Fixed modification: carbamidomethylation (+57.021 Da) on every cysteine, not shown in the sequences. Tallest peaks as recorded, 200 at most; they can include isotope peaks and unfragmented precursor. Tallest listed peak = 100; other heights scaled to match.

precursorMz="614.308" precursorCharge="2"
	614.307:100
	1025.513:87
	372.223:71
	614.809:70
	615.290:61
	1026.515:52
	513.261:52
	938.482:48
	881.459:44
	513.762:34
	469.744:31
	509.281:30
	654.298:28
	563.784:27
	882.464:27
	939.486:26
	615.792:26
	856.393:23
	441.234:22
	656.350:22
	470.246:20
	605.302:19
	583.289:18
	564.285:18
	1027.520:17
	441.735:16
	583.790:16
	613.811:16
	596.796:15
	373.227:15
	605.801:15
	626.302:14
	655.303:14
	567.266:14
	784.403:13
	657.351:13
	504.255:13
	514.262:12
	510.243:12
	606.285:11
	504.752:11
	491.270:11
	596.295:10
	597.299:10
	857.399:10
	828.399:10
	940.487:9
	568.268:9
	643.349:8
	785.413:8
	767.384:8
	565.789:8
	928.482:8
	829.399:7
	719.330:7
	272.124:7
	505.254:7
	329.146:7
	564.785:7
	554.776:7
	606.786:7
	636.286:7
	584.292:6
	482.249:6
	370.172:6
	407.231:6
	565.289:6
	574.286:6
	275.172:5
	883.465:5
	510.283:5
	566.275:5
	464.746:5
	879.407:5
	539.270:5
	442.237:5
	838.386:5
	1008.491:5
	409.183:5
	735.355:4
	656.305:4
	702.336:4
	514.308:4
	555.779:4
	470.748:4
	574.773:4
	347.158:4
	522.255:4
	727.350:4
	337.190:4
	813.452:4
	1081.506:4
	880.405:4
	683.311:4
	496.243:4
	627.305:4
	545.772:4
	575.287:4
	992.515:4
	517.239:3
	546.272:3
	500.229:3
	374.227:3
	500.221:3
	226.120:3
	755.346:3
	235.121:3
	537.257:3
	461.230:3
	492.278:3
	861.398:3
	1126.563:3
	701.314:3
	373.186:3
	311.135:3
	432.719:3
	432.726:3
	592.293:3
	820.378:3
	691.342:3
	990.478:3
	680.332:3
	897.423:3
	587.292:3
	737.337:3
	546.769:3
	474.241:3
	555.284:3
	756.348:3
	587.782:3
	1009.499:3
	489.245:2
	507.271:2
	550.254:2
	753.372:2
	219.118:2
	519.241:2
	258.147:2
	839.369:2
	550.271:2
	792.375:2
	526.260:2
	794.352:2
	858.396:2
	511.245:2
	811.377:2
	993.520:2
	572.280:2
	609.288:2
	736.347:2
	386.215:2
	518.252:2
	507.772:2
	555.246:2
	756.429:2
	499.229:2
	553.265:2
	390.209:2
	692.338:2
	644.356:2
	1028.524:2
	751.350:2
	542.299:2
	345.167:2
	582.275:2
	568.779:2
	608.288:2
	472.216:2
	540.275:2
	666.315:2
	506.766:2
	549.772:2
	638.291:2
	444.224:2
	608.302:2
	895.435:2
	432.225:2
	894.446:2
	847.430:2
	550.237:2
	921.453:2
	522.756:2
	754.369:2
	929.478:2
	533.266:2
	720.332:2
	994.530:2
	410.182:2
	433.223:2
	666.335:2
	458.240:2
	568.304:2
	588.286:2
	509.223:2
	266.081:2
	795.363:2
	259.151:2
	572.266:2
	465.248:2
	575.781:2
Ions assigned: 226.12 internal-PQ, 258.15 y2-NH3, 272.12 b3-H2O, 275.17 y2, 329.15 b4-H2O, 347.16 b4, 370.17 internal-SGPQ, 372.22 y3, 373.19 internal-PQF, 373.23 y3 isotope, 374.23 y3 2nd isotope, 432.72 y7-NH3++, 433.22 y7-NH3++ isotope, 441.23 y7++, 441.74 y7++ isotope, 442.24 y7++ 2nd isotope, 461.23 y8-NH3++, 469.74 y8++, 470.25 y8++ isotope, 470.75 y8++ 2nd isotope, 491.27 y4-H2O, 492.28 y4-H2O isotope, 504.26 y9-H2O++, 504.75 y9-H2O++ isotope, 505.25 y9-H2O++ 2nd isotope, 509.28 y4, 510.24 internal-PQFH, 510.28 y4 isotope, 511.25 internal-PQFH isotope, 513.26 y9++, 513.76 y9++ isotope, 514.26 y9++ 2nd isotope, 554.78 y10-H2O++, 563.78 y10++, 564.29 y10++ isotope, 564.79 y10++ 2nd isotope, 565.29 y10++ 3rd isotope, 572.27 b6, 605.30 precursor-H2O++, 605.80 precursor-H2O++ isotope, 614.31 precursor++, 614.81 precursor++ isotope, 656.35 y5, 657.35 y5 isotope, 691.34 a7, 719.33 b7, 720.33 b7 isotope, 735.36 internal-PQFHPQ, 767.38 y6-NH3, 784.40 y6, 785.41 y6 isotope, 828.40 a8, 829.40 a8 isotope, 838.39 b8-H2O, 839.37 b8-NH3, 856.39 b8, 857.40 b8 isotope, 858.40 b8 2nd isotope, 881.46 y7, 882.46 y7 isotope, 883.47 y7 2nd isotope, 921.45 y8-NH3, 938.48 y8, 939.49 y8 isotope, 940.49 y8 2nd isotope, 1008.49 y9-NH3, 1009.50 y9-NH3 isotope, 1025.51 y9, 1026.52 y9 isotope, 1027.52 y9 2nd isotope, 1028.52 y9 3rd isotope, 1081.51 b10, 1126.56 y10
Leading candidate: TTSGPQFHPQK
Est. probability: 0.99
PTMs: none
Theoretical neutral mass: 1226.6044 Da
Share of listed intensity explained: 66%
Cleavages seen: 10 of 10
Measured neutral mass: 1226.601 Da

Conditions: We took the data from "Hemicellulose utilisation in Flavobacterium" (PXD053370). The origin of the sample is Flavobacterium sp. F52. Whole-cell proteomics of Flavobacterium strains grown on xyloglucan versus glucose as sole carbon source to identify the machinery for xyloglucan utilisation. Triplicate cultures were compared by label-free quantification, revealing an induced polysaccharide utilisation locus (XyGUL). Conditions of this sample: strain: DSM2064 (UW101); material: whole cells; medium: minimal A medium with xyloglucan. Enzyme: trypsin. The data come from Orbitrap Fusion.